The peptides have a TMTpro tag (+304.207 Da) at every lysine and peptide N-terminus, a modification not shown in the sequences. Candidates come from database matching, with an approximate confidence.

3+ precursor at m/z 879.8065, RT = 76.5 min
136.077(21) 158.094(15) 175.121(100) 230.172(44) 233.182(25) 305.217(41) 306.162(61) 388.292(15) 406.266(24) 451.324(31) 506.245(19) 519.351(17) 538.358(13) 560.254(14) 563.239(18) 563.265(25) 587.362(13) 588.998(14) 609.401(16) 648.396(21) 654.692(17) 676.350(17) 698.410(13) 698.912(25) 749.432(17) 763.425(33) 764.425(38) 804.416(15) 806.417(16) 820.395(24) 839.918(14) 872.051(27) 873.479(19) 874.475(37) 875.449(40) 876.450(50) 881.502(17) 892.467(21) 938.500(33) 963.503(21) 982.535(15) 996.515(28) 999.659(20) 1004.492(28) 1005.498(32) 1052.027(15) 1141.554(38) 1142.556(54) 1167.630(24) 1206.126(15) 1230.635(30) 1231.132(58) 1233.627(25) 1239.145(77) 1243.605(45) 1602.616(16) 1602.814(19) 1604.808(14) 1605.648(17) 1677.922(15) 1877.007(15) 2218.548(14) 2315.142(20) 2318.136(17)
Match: TLEDEAKTHEAQIQEMR
Match confidence: 99%
Alternatives: n/a
Formula: C99[13C]14H187N27[15N]4O38S
Theoretical neutral mass: 2636.3725 Da
Matched intensity: 34%
Order not fixed by the main ion series: Q14-E15
What each peak is: [(158.094, "y1-NH3"), (175.121, "y1"), (305.217, "cleaved tag"), (306.162, "y2"), (406.266, "b1"), (519.351, "b2"), (563.265, "y4"), (648.396, "b3"), (676.350, "y5"), (698.410, "b7++"), (763.425, "b4"), (804.416, "y6"), (873.479, "y12++"), (875.449, "y7"), (892.467, "b5"), (963.503, "b6"), (1004.492, "y8"), (1005.498, "y8 M+1"), (1141.554, "y9")]

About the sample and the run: Species of origin: Mus musculus. Protein cleavage by trypsin. Recorded with HCD fragmentation (instrument: Orbitrap Exploris 480).